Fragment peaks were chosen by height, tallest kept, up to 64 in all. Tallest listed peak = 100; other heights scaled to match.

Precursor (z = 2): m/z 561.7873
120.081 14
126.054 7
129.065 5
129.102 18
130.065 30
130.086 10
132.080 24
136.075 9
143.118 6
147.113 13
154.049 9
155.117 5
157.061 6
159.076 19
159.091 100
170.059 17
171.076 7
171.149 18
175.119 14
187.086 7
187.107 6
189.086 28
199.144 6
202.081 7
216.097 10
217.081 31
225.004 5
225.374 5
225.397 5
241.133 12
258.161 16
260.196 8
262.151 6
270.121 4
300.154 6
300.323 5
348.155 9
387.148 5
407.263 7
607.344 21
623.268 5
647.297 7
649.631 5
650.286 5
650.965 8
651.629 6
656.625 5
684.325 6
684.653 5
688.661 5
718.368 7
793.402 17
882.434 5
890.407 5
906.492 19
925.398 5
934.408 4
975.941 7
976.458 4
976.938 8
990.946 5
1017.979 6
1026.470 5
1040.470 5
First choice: SELE[Carbamidomethyl]AEFIK, probable, 90%
Bonds covered: 6 of 8
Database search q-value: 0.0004
Neutral mass: 1121.560 Da
Stretches of unproven order: S1-E2, A5-E6
Interpreted peaks:
120.081 14 immonium F
126.054 7 ?
129.065 5 ?
129.102 18 y1-H2O
130.065 30 ?
130.086 10 y1-NH3
132.080 24 ?
136.075 9 ?
143.118 6 ?
147.113 13 y1
154.049 9 ?
155.117 5 ?
157.061 6 ?
159.076 19 ?
159.091 100 ?
170.059 17 ?
171.076 7 ?
171.149 18 ?
175.119 14 ?
187.086 7 ?
187.107 6 ?
189.086 28 a2
199.144 6 ?
202.081 7 ?
216.097 10 ?
217.081 31 b2
225.004 5 ?
225.374 5 ?
225.397 5 ?
241.133 12 ?
258.161 16 ?
260.196 8 y2
262.151 6 ?
270.121 4 ?
300.154 6 ?
300.323 5 ?
348.155 9 int(AEF)
387.148 5 int(E[Carbamidomethyl]AE)
407.263 7 y3
607.344 21 y5
623.268 5 ?
647.297 7 ?
649.631 5 ?
650.286 5 ?
650.965 8 ?
651.629 6 ?
656.625 5 ?
684.325 6 ?
684.653 5 ?
688.661 5 ?
718.368 7 ?
793.402 17 y6
882.434 5 ?
890.407 5 ?
906.492 19 y7
925.398 5 ?
934.408 4 ?
975.941 7 ?
976.458 4 b8
976.938 8 ?
990.946 5 ?
1017.979 6 ?
1026.470 5 ?
1040.470 5 ?

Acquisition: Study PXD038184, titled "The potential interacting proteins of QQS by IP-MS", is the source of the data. The sample comes from Arabidopsis thaliana. The sample: material: anthers; time: flower stage 12-15; extract: immunoprecipitate. The proteins underwent trypsin digestion. The instrument was LTQ, and the fragmentation method was HCD.